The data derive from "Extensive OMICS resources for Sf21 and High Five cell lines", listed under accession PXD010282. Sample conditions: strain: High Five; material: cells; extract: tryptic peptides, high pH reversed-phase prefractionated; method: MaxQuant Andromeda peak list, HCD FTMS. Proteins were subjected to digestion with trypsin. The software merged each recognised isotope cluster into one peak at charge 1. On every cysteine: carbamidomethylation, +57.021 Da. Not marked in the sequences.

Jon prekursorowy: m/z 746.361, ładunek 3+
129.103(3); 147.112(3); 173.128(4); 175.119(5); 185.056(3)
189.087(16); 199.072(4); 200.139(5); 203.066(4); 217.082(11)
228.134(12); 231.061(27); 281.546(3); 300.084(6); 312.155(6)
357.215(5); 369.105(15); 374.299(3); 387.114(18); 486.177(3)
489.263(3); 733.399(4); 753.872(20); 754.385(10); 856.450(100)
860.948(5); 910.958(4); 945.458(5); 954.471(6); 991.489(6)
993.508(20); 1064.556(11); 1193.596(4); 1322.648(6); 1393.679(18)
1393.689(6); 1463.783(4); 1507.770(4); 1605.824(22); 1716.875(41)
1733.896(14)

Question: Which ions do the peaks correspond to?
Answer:
175.119 y1
200.139 internal-VQ-CO
203.066 a2
228.134 internal-VQ
231.061 b2
300.084 b3-H2O
387.114 b4-H2O
486.177 b5-H2O
753.872 y13++
856.450 y7
993.508 y8
1064.556 y9
1193.596 y10
1322.648 y11
1393.679 y12
1605.824 y14
1716.875 y15-NH3
1733.896 y15

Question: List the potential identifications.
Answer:
#1 DDSSVQVLAEEAHPLENLDR, probability 99%

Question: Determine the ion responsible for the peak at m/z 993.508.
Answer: The identity of the m/z 993.508 peak is y8: the last 8 residues (HPLENLDR), charge 1+.

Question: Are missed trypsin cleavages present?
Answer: Missed sites: 0.

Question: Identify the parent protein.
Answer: F-ATPase delta subunit (LOC118265206, A0A2H1VA11, Spodoptera frugiperda), residues 100 to 119 (not unique: other genes encoding it, 1).